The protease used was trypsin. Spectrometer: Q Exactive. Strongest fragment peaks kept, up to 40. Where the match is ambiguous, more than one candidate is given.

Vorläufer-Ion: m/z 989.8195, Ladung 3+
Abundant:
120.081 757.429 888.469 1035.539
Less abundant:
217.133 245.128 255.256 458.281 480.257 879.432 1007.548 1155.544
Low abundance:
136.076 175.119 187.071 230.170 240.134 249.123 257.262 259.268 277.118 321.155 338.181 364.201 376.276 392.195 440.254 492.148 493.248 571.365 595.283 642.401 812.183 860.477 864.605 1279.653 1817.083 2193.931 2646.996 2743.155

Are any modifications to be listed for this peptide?
Yes: a TMT 6/10/11-plex tag on the N-terminus and succinylation on K1.

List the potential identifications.
[TMT6plex]-K[Succinyl]IADMFPFFEGTVFENGIDAAYR [90%]

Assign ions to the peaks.
- b4, 757.429
- immonium F, 120.081
- b5, 888.469
- b6, 1035.539
- y4, 480.257
- internal FP-CO, 217.133
- internal FP, 245.128
- b1, 458.281
- y10, 1155.544
- a6, 1007.548
- y8, 879.432
- y1, 175.119
- whole tag, 230.170
- b2, 571.365
- internal FE, 277.118
- y3-NH3, 392.195
- internal FE-CO, 249.123
- y5, 595.283
- immonium Y, 136.076
- a5, 860.477
- y2-NH3, 321.155
- b3, 642.401
- b8, 1279.653
- y2, 338.181
- internal AD, 187.071

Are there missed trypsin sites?
Missed cleavages: none.

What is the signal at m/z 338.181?
At m/z 338.181: y2, corresponding to the last 2 residues (YR), charge 1+.